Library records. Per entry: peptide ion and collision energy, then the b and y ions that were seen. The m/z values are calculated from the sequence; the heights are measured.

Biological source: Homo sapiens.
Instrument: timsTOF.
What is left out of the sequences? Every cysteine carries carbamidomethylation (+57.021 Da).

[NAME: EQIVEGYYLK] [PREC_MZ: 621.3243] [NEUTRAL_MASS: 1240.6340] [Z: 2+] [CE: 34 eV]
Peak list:
258.108,82 = b2
260.197,26 = y2
423.260,39 = y3
586.324,36 = y4
643.345,100 = y5
772.388,80 = y6
819.388,34 = b7
871.456,34 = y7
984.540,53 = y8

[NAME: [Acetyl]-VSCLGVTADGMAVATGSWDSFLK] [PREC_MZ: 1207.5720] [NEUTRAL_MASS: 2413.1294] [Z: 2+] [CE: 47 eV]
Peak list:
389.149,76 = b3
494.297,53 = y4
939.457,42 = y8
1111.542,95 = y10
1210.610,100 = y11

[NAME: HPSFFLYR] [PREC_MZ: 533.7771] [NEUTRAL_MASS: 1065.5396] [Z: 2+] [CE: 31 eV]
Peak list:
235.119,43 = b2
322.151,9 = b3
338.182,18 = y2
451.266,12 = y3
469.219,7 = b4
598.335,29 = y4
616.288,11 = b5
729.372,11 = b6
745.403,31 = y5
832.435,90 = y6
929.488,100 = y7

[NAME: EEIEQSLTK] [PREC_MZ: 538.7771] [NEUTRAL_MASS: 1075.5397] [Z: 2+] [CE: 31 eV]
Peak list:
248.160,37 = y2
259.092,20 = b2
361.245,36 = y3
372.177,15 = b3
448.277,81 = y4
576.335,22 = y5
705.378,100 = y6
716.310,27 = b6
818.462,34 = y7
930.441,20 = b8
947.504,17 = y8

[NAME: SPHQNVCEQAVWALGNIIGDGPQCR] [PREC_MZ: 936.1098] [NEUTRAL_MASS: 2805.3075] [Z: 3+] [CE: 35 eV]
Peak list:
335.150,47 = y2
450.210,43 = b4
463.208,27 = y3
540.730,14 = b9^2
560.261,35 = y4
564.253,16 = b5
576.249,58 = b10^2
593.785,33 = y11^2
617.282,39 = y5
625.783,50 = b11^2
650.327,39 = y12^2
663.321,29 = b6
685.846,38 = y13^2
718.822,49 = b12^2
732.309,38 = y6
754.341,44 = b13^2
778.886,29 = y14^2
789.331,100 = y7
810.883,47 = b14^2
823.352,42 = b7
839.394,50 = b15^2
896.415,27 = b16^2
902.415,56 = y8
952.394,15 = b8
952.957,47 = b17^2
1009.499,51 = b18^2
1015.499,19 = y9
1038.010,32 = b19^2
1080.453,35 = b9
1095.523,29 = b20^2
1122.038,20 = y20^2
1124.034,29 = b21^2
1129.542,33 = y10
1151.490,22 = b10
1172.561,28 = b22^2
1186.563,41 = y11
1236.590,26 = b23^2
1250.558,28 = b11
1299.647,31 = y12
1316.605,41 = b24^2
1370.685,38 = y13
1436.638,27 = b12
1556.764,18 = y14
1620.759,15 = b14

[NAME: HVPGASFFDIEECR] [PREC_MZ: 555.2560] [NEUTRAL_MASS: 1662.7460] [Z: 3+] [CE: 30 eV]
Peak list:
237.135,79 = b2
297.121,51 = y4^2
335.150,12 = y2
353.663,62 = y5^2
391.209,37 = b4
411.177,25 = y6^2
422.211,62 = b8^2
462.246,63 = b5
464.192,62 = y3
484.711,23 = y7^2
549.278,54 = b6
593.235,80 = y4
696.346,55 = b7
706.319,74 = y5
714.317,31 = y12^2
745.324,42 = b13^2
821.346,100 = y6
843.415,27 = b8
958.442,40 = b9
968.414,20 = y7
1115.483,19 = y8
1202.515,34 = y9

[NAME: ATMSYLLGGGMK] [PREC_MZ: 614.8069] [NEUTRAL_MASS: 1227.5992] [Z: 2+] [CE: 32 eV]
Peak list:
335.175,53 = y3
391.165,39 = b4
392.196,59 = y4
449.218,89 = y5
554.228,57 = b5
562.302,92 = y6
667.312,100 = b6
675.386,75 = y7
780.396,90 = b7
838.449,59 = y8
925.481,92 = y9
1056.522,62 = y10
1157.569,40 = y11

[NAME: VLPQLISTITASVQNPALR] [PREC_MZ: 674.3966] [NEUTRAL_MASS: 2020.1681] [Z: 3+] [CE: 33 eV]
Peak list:
349.701,100 = y6^2
359.240,59 = y3
399.235,73 = y7^2
456.293,28 = y4
528.793,97 = y10^2
551.355,27 = b5
570.336,31 = y5
698.394,58 = y6
751.471,21 = b7
797.463,25 = y7
852.519,30 = b8
884.495,42 = y8
905.015,42 = y17^2
955.532,25 = y9
965.603,20 = b9
1056.580,31 = y10
1066.651,41 = b10